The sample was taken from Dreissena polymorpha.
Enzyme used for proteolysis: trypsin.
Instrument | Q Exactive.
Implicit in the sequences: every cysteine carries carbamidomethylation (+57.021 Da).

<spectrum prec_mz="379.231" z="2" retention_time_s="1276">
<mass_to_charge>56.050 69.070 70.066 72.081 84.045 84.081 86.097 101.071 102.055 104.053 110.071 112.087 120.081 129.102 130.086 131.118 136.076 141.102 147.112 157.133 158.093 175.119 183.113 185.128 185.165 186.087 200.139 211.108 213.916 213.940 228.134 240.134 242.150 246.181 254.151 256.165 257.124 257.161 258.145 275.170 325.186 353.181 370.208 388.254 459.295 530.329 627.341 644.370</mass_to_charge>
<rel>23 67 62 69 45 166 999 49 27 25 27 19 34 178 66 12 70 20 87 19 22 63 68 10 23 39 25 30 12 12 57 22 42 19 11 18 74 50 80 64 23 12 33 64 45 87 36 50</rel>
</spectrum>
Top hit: INAALQK
Match probability: 99%
Could also be: -
PTMs: none
Molecular formula: C33H60N10O10
Share of listed intensity explained: 78%
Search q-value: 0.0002
From protein: Cytoplasmic FMR1-interacting protein (DPMN_115326, A0A9D4QTN1)
Location: 804-810
Residues the ladder does not order: none
Explained peaks: 147.112 = y1; 275.170 = y2; 388.254 = y3; 459.295 = y4; 530.329 = y5; 644.370 = y6; 228.134 = b2; 370.208 = b4; 129.102 = y1-H2O; 130.086 = y1-NH3; 257.161 = y2-H2O; 258.145 = y2-NH3; 627.341 = y6-NH3; 211.108 = b2-NH3; 353.181 = b4-NH3; 200.139 = a2; 157.133 = int. AL-CO; 158.093 = int. NA-CO; 185.128 = int. AL; 186.087 = int. NA; 242.150 = int. LQ; 256.165 = int. AAL; 257.124 = int. NAA; 84.045 = Q-NH3 immonium; 84.081 = K-NH3 immonium; 86.097 = L/I immonium; 101.071 = Q immonium